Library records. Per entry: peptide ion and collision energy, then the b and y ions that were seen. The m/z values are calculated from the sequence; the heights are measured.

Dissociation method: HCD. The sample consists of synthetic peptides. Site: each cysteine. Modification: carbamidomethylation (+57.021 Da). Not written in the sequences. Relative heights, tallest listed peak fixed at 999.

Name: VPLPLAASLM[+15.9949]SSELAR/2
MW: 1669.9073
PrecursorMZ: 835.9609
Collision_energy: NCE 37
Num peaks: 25
175.119 156 y1+
197.128 999 b2+
246.156 42 y2+
310.213 152 b3+
359.240 115 y3+
407.265 85 b4+
461.737 7 y8++
488.283 34 y4+
520.349 28 b5+
540.771 8 y10++
575.315 96 y5+
591.386 13 b6+
632.832 14 y12++
662.347 222 y6+
681.358 108 y13++
737.900 9 y14++
749.456 7 b8+
809.382 150 y7+
922.466 92 y8+
1009.498 216 y9+
1080.535 216 y10+
1151.573 289 y11+
1264.657 94 y12+
1361.709 239 y13+
1474.793 38 y14+

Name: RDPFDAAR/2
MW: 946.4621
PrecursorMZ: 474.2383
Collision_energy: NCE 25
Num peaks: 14
175.119 301 y1+
246.156 10 y2+
272.135 799 b2+
317.193 999 y3+
338.674 27 y6++
351.664 24 b6++
387.182 10 b7++
432.220 13 y4+
516.257 31 b4+
631.283 968 b5+
676.341 882 y6+
702.321 116 b6+
773.358 254 b7+
791.368 116 y7+

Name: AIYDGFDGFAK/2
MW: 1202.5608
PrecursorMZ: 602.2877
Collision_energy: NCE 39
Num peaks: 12
147.113 489 y1+
185.128 408 b2+
218.150 457 y2+
365.218 276 y3+
422.240 928 y4+
510.227 40 y9++
520.240 107 b5+
537.267 999 y5+
684.335 169 y6+
741.357 631 y7+
856.384 527 y8+
1019.447 330 y9+

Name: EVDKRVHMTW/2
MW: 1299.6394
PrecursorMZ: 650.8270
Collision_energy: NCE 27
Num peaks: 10
205.097 207 y1+
306.145 376 y2+
437.185 110 y3+
479.258 324 y7++
498.258 549 b8++
548.782 999 b9++
628.341 185 b5+
864.469 230 b7+
995.509 254 b8+
1072.536 234 y8+

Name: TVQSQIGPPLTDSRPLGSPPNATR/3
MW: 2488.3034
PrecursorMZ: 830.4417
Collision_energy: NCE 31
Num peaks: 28
175.119 25 y1+
201.123 79 b2+
328.180 4 y6++
329.182 122 b3+
347.204 4 y3+
416.214 38 b4+
544.273 51 b5+
558.299 5 y5+
626.841 233 y12++
655.352 24 y6+
657.357 41 b6+
684.355 20 y13++
714.378 14 b7+
734.879 30 y14++
791.421 13 y15++
799.406 10 y8+
839.947 70 y16++
888.474 462 y17++
908.484 55 b9+
916.984 999 y18++
917.987 353 b18++
973.526 360 y19++
1009.543 42 y10+
1037.556 71 y20++
1072.061 9 b21++
1081.072 192 y21++
1145.101 47 y22++
1252.676 13 y12+

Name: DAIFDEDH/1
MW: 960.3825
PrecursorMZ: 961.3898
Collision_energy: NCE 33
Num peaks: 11
156.077 999 y1+
187.071 150 b2+
271.104 618 y2+
300.155 402 b3+
400.146 279 y3+
447.224 49 b4+
515.173 360 y4+
562.251 31 b5+
662.242 382 y5+
775.326 76 y6+
846.363 56 y7+

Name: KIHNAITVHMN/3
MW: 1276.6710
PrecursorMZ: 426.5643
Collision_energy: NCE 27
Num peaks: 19
133.061 514 y1+
242.186 111 b2+
247.148 184 b4++
264.101 111 y2+
282.666 543 b5++
301.142 110 y5++
339.208 261 b6++
357.684 60 y6++
379.245 101 b3+
401.160 421 y3+
500.229 194 y4+
507.796 239 b9++
564.325 338 b5+
573.316 87 b10++
575.295 140 y10++
601.276 999 y5+
714.360 308 y6+
785.397 69 y7+
877.525 91 b8+

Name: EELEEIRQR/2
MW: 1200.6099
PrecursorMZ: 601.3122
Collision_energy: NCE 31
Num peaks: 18
175.119 374 y1+
259.092 514 b2+
286.685 372 y4++
303.178 210 y2+
351.206 352 y5++
372.177 177 b3+
415.728 80 y6++
459.279 80 y3+
472.270 999 y7++
501.219 74 b4+
536.791 512 y8++
572.363 168 y4+
630.262 77 b5+
701.405 69 y5+
830.448 86 y6+
899.447 144 b7+
943.532 52 y7+
1027.505 158 b8+

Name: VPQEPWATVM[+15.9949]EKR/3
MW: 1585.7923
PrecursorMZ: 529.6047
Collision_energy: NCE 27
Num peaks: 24
175.119 95 y1+
197.128 231 b2+
290.150 61 y4++
303.214 217 y2+
325.187 28 b3+
339.684 119 y5++
390.208 191 y6++
425.726 67 y7++
432.257 89 y3+
454.230 163 b4+
518.766 96 y8++
567.292 999 y9++
579.292 356 y4+
631.814 471 y10++
678.360 227 y5+
695.843 653 y11++
737.362 94 b6+
744.369 951 y12++
779.408 295 y6+
808.399 104 b7+
850.445 163 y7+
909.446 35 b8+
1036.524 26 y8+
1133.577 166 y9+

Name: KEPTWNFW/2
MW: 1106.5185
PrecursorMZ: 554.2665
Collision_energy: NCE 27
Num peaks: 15
205.097 999 y1+
258.145 119 b2+
321.666 27 b5++
352.166 408 y2+
355.198 30 b3+
378.687 91 b6++
452.222 66 b7++
456.245 132 b4+
466.208 44 y3+
642.325 140 b5+
652.288 22 y4+
753.336 6 y5+
756.367 380 b6+
850.388 151 y6+
903.436 527 b7+

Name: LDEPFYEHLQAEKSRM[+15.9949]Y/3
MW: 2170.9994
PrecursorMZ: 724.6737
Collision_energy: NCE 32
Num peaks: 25
182.081 127 y1+
229.118 999 b2+
329.117 13 y2+
350.676 26 y5++
358.161 155 b3+
450.716 19 y7++
455.214 16 b4+
485.218 69 y3+
514.745 24 y8++
571.287 48 y9++
572.250 108 y4+
639.817 214 y10++
700.345 96 y5+
704.338 157 y11++
785.870 362 y12++
829.387 61 y6+
859.404 245 y13++
900.424 154 y7+
907.930 673 y14++
972.451 61 y15++
1028.483 146 y8+
1029.965 142 y16++
1141.567 98 y9+
1278.626 65 y10+
1407.669 27 y11+

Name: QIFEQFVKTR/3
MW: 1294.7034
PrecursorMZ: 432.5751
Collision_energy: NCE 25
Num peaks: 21
175.119 30 y1+
202.634 21 y3++
242.150 41 b2+
252.169 38 y4++
276.167 71 y2+
325.703 82 y5++
389.218 3 b3+
389.732 269 y6++
404.262 204 y3+
454.253 440 y7++
503.330 125 y4+
510.779 10 b8++
527.788 999 y8++
561.303 3 b9++
584.330 47 y9++
646.320 3 b5+
650.398 87 y5+
778.457 46 y6+
793.388 1 b6+
907.500 11 y7+
1054.568 2 y8+

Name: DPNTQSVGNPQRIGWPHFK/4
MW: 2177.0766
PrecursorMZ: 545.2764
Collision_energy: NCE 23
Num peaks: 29
147.113 6 y1+
213.087 23 b2+
264.650 11 y4++
294.181 9 y2+
327.130 8 b3+
422.568 352 y10+++
428.178 33 b4+
460.583 56 y11+++
479.590 93 y12+++
512.612 40 y13+++
520.793 8 y8++
528.293 61 y4+
541.623 30 y14+++
556.236 85 b5+
584.309 8 y15+++
584.822 36 y9++
617.992 21 y16+++
633.349 862 y10++
643.268 300 b6+
656.006 25 y17+++
690.370 165 y11++
718.881 999 y12++
732.863 22 b14++
742.337 59 b7+
768.415 72 y13++
771.394 10 y6+
799.358 77 b8+
811.931 70 y14++
913.401 28 b9+

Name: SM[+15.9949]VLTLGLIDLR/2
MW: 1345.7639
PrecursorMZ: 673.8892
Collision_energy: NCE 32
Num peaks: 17
175.119 78 y1+
235.075 999 b2+
288.203 562 y2+
334.143 733 b3+
403.230 85 y3+
447.227 77 b4+
516.314 81 y4+
548.275 47 b5+
629.398 70 y5+
661.359 15 b6+
686.420 647 y6+
718.380 12 b7+
799.504 373 y7+
831.464 9 b8+
900.551 820 y8+
1013.635 560 y9+
1112.704 446 y10+